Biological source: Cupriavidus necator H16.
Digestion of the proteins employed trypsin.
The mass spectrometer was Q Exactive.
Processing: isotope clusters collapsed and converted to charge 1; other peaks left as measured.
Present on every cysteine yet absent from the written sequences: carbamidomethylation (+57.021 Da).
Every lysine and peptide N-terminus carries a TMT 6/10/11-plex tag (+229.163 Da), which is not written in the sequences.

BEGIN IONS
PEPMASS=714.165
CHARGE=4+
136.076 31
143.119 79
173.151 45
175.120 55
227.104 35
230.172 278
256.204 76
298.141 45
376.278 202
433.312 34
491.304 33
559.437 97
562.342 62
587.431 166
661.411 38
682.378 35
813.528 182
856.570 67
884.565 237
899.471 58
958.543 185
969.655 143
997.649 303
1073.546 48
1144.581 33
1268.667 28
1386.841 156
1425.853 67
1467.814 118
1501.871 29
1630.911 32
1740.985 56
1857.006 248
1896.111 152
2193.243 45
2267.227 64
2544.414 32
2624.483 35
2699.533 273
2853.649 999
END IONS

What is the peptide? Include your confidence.
KPEALPEEDAKPAEVADK
Assignment confidence: 0.99

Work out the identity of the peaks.
227.104 internal-PE
230.172 tag ion
298.141 internal-PEA
376.278 y1
491.304 y2
559.437 a1
562.342 y3
587.431 b1
661.411 y4
813.528 b3
856.570 a4
884.565 b4
899.471 internal-PEEDAK
958.543 y7
969.655 a5
997.649 b5
1386.841 y9
1467.814 b9
1501.871 y10
1630.911 y11
1857.006 y13
1896.111 b11
2193.243 b14
2267.227 y17
2853.649 p

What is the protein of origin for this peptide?
Lon protease (lon, Q0KBK2), residues 777 to 794.

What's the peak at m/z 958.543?
For m/z 958.543, the assignment is y7: the last 7 residues (PAEVADK), charge 1+.